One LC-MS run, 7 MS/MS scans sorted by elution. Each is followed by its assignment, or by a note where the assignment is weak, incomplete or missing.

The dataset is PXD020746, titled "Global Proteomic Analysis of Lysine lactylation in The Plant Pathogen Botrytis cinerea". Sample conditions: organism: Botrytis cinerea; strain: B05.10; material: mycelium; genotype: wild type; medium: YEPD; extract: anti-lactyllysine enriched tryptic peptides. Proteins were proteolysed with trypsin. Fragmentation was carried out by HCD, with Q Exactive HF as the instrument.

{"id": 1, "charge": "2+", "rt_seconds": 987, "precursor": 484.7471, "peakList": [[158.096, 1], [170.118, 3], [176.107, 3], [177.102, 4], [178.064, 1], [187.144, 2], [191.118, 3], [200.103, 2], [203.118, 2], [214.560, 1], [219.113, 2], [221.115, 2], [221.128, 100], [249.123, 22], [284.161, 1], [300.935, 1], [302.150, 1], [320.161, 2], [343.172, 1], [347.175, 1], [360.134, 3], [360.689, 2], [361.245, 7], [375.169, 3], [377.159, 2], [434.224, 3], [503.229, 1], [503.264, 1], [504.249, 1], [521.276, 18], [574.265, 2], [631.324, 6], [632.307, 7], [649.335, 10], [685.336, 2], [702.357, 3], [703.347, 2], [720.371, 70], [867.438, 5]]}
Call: TFAQC(cam)K(hib)K - 90%
Formula: C42H69N11O13S
Interpreted peaks:
221.128 → a2
720.371 → y5
249.123 → b2
521.276 → y3
649.335 → y4
632.307 → y4-NH3
361.245 → y2
631.324 → y4-H2O
867.438 → y6
360.134 → internal AQC(cam)
191.118 → internal FA-CO
375.169 → internal C(cam)K(hib)
434.224 → y6++
320.161 → b3
360.689 → y5++
219.113 → internal FA
200.103 → internal AQ
703.347 → y5-NH3
574.265 → internal AQC(cam)K(hib)
302.150 → b3-H2O
504.249 → y3-NH3
503.264 → y3-H2O
347.175 → internal C(cam)K(hib)-CO
503.229 → internal QC(cam)K(hib)

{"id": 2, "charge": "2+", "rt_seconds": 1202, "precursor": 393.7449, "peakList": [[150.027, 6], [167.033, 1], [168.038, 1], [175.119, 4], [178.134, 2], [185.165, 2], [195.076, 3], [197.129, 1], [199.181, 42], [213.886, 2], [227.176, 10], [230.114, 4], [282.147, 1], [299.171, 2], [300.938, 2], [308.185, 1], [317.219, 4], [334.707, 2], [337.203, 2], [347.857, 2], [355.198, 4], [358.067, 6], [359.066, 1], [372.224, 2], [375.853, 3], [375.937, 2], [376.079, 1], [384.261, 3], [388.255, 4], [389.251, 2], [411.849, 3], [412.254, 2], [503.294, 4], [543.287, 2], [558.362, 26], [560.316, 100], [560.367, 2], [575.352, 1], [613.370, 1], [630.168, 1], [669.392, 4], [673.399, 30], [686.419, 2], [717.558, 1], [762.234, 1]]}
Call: ILGQSLR - 65%; else LLGSLQR - 10%; else LLGASVAR - 5%
The fragments do not clearly separate these candidates.
Interpreted peaks (best match):
560.316 → y5
199.181 → a2
673.399 → y6
227.176 → b2
503.294 → y4
175.119 → y1
384.261 → a4
337.203 → y6++
299.171 → internal LGQ
543.287 → y5-NH3
412.254 → b4

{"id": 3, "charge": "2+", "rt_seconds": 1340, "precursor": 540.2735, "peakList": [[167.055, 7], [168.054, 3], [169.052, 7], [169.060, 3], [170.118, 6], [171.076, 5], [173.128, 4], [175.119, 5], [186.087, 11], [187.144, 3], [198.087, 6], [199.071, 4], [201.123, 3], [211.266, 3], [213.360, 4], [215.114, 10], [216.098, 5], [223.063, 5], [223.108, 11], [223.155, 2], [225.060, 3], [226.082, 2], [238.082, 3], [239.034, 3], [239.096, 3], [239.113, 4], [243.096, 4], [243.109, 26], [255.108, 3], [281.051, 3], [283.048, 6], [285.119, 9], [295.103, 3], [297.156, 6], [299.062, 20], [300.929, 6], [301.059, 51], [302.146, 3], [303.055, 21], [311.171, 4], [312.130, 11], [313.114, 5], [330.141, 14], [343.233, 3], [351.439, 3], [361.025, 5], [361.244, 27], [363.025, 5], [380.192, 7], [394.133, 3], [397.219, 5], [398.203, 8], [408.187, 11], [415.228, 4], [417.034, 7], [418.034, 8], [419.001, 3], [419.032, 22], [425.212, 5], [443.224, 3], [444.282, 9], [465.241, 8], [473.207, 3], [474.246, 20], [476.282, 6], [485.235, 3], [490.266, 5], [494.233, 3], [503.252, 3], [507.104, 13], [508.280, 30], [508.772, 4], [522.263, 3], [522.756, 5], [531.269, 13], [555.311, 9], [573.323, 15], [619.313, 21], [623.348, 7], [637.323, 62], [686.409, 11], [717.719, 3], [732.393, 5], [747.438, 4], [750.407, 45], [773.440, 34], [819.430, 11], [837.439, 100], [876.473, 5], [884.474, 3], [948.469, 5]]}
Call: GGQSLEM(ox)K(hib)K - 75%; else GGQSLEM(ox)KK(hib) - 15%
Too few site-determining ions to place the modification firmly.
Interpreted peaks (best match):
837.439 → y6
637.323 → y4
750.407 → y5
773.440 → y6-CH4SO
508.280 → y3
361.244 → y2
243.109 → b3
619.313 → y4-H2O
474.246 → y7-H2O++
573.323 → y4-CH4SO
330.141 → b4
531.269 → parent-H2O++
819.430 → y6-H2O
686.409 → y5-CH4SO
186.087 → internal GQ
312.130 → b4-H2O
215.114 → a3
444.282 → y3-CH4SO
198.087 → internal QS-H2O
313.114 → b4-NH3
732.393 → y5-H2O
948.469 → y7-NH3
425.212 → b5-H2O
490.266 → y3-H2O
216.098 → internal QS
415.228 → a5
173.128 → internal SL-CO
343.233 → y2-H2O
503.252 → y8-NH3++
443.224 → b5
302.146 → a4
201.123 → internal SL
226.082 → b3-NH3

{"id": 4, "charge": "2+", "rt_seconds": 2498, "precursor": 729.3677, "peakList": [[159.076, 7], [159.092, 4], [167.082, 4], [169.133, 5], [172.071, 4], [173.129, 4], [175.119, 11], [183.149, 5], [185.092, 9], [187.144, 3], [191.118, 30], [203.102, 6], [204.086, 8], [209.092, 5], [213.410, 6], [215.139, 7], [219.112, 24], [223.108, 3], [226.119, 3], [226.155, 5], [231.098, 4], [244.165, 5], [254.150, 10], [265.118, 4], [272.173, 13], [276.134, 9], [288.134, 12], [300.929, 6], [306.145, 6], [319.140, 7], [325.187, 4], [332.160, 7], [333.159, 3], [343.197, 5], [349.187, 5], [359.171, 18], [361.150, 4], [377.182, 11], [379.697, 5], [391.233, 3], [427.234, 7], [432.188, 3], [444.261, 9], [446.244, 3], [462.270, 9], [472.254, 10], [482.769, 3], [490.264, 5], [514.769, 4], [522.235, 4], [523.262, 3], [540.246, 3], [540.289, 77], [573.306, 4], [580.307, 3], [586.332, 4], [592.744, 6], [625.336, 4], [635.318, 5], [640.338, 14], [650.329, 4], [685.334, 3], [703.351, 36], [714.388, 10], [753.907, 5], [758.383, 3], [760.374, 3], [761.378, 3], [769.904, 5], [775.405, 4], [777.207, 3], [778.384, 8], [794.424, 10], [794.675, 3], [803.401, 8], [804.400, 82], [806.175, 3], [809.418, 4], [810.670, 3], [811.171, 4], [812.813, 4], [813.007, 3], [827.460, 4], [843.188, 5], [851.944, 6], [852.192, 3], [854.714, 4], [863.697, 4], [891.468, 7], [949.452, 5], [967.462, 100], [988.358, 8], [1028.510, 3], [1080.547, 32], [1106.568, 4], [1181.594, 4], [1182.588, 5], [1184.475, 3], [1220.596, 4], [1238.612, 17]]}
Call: AFGTLYTYPGNPR isolated at M+1 - 99%
Formula: C68H97N17O19
Interpreted peaks:
967.462 → y8
804.400 → y7
540.289 → y5
703.351 → y6
1080.547 → y9
191.118 → a2
219.112 → b2
359.171 → b4-H2O
1238.612 → y11
272.173 → y2
288.134 → internal FGT-H2O
175.119 → y1
377.182 → b4
472.254 → b5-H2O
276.134 → b3
462.270 → a5
215.139 → internal TL
159.076 → internal GT
306.145 → internal FGT
1182.588 → y10 M+1
949.452 → y8-H2O
349.187 → a4
635.318 → b6-H2O
490.264 → b5
1220.596 → y11-H2O
265.118 → internal YT
1181.594 → y10
172.071 → internal GN
432.188 → internal YPGN
523.262 → y5-NH3
187.144 → internal TL-CO

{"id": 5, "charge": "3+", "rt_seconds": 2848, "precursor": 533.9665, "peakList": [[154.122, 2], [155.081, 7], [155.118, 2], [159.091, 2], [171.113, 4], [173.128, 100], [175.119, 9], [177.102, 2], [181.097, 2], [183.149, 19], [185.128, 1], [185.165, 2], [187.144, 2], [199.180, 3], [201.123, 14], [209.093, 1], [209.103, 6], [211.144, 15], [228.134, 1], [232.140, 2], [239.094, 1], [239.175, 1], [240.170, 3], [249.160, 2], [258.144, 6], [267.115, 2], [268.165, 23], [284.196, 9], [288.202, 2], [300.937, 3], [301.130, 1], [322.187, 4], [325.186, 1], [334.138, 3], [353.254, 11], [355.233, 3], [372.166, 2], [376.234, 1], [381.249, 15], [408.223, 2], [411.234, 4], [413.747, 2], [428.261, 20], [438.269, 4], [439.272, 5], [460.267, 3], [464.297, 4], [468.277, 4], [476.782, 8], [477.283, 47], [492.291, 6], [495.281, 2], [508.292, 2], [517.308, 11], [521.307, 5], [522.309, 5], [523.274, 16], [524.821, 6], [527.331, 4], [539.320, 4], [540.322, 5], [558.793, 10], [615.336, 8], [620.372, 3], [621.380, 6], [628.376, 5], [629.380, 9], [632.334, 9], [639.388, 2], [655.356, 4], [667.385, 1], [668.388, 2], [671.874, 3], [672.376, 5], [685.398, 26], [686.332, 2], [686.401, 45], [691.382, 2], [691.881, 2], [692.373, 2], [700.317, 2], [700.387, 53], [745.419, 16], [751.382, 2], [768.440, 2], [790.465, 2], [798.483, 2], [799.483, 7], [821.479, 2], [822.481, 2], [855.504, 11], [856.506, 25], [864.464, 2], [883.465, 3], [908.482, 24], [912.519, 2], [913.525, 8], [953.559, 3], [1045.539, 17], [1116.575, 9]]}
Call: SIGLIAHYLDQK(hib)R - 85%
Formula: C72H118N20O21
Interpreted peaks:
173.128 → a2
700.387 → y11++
908.482 → y6
1045.539 → y7
745.419 → y5
523.274 → y7++
201.123 → b2
517.308 → y3
558.793 → y8++
175.119 → y1
284.196 → internal IGL
1116.575 → y8
632.334 → y4
615.336 → y9++
258.144 → b3
322.187 → internal IAH
355.233 → internal GLIA
671.874 → y10++
691.881 → y11-H2O++ M+1
372.166 → internal AHY
691.382 → y11-H2O++

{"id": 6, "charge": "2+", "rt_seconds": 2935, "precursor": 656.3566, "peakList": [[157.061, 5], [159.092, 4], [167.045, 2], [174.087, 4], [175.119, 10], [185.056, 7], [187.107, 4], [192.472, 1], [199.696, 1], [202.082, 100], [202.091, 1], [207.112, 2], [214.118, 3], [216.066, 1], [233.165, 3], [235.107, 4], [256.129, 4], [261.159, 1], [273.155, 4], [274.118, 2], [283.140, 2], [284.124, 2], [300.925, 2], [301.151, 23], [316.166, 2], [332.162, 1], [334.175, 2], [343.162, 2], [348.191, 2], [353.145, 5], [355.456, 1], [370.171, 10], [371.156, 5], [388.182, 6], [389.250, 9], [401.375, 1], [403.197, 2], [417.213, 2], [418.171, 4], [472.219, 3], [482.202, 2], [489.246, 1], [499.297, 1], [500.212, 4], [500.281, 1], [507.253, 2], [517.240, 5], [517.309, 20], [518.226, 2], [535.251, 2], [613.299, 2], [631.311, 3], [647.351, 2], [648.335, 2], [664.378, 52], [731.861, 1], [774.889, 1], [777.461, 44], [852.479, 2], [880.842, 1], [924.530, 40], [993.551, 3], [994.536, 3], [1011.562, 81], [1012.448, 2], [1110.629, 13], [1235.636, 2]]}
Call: SNVSFLFQK(hib)R - 90%
Formula: C60H94N16O17
Interpreted peaks:
202.082 → b2
1011.562 → y7
664.378 → y4
777.461 → y5
924.530 → y6
301.151 → b3
517.309 → y3
1110.629 → y8
175.119 → y1
370.171 → b4-H2O
389.250 → y2
185.056 → b2-NH3
388.182 → b4
371.156 → b4-NH3
517.240 → b5-H2O
174.087 → a2
273.155 → a3
187.107 → internal VS
235.107 → internal SF
631.311 → b6-NH3
993.551 → y7-H2O
214.118 → internal NV
994.536 → y7-NH3
233.165 → internal FL-CO
316.166 → internal VSF-H2O
284.124 → b3-NH3
283.140 → b3-H2O
647.351 → parent-H2O++
648.335 → b6
535.251 → b5
348.191 → internal SFL
207.112 → internal SF-CO
518.226 → b5-NH3
334.175 → internal VSF
507.253 → a5
261.159 → internal FL
499.297 → y3-H2O
500.281 → y3-NH3

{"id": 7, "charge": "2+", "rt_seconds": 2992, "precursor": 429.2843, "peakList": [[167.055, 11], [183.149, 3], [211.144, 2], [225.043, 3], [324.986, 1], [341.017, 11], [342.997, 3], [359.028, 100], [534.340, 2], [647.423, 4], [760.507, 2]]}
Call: PLIVFIR - 80%; else PLIVFLR - 5%
These differ only by I and L, which have the same mass.
Interpreted peaks (best match):
647.423 → y5
183.149 → a2
760.507 → y6
534.340 → y4
211.144 → b2